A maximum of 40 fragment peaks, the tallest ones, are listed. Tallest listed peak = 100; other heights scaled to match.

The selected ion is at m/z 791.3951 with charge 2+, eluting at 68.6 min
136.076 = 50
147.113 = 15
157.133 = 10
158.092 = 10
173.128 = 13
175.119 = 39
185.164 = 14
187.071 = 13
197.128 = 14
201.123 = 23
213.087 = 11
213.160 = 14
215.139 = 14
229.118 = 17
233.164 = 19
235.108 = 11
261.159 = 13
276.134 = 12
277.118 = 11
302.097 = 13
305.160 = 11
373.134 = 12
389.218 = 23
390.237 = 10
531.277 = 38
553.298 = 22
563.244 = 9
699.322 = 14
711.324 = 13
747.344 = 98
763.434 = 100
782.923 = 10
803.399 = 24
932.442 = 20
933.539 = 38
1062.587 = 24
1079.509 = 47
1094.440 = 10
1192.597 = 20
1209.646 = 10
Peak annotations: y1 +K at 147.113, y4 +GSV at 390.237, y5 +Y at 553.298, y7 +PI at 763.434, y9 +GI at 933.539, y10 +E at 1062.587, y11 +F at 1209.646, b4 at 373.134, GED internal at 302.097, imm Y at 136.076
Best match: AGEDFEGIPIYGSVK
Match confidence: 99%
Could also be: none
Modified residues: none; Elemental formula: C72H108N16O24; Calculated mass: 1580.7722 Da; Precursor error: +2.2 ppm; Bonds covered: 7 of 14

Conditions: Cleavage enzyme: trypsin. Which instrument? Q Exactive.